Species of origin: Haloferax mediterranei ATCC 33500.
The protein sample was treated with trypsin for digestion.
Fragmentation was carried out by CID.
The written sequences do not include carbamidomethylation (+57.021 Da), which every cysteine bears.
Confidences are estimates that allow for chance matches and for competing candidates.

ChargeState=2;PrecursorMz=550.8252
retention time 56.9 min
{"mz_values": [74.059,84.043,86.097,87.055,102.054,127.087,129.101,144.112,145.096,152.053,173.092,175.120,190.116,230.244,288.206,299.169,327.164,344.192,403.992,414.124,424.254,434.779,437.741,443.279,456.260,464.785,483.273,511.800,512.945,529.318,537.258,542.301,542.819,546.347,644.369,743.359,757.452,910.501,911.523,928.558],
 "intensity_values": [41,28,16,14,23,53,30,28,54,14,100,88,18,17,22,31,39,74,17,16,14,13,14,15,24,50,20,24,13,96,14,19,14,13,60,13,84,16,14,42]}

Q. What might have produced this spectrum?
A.
* TAK[+43.0058]LNELIR (confidence 90%)

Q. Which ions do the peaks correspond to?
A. 74.059 -> a1, 84.043 -> immonium E-18, 86.097 -> immonium L/I, 87.055 -> immonium N, 102.054 -> immonium E, 145.096 -> a2, 173.092 -> b2, 175.120 -> y1, 288.206 -> y2, 327.164 -> b3-17, 344.192 -> b3, 464.785 -> y7^2, 542.301 -> prec-17^2, 644.369 -> y5, 757.452 -> y6, 911.523 -> y7-17, 928.558 -> y7

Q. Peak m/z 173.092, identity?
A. The ion at m/z 173.092 is b2, corresponding to the first 2 residues (TA), charge 1+.

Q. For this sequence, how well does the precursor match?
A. The m/z should be 550.8248 in theory, so the error is +0.8 ppm.

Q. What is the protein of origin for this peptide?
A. Enolase (eno, I3R8A0), residues 385 to 393.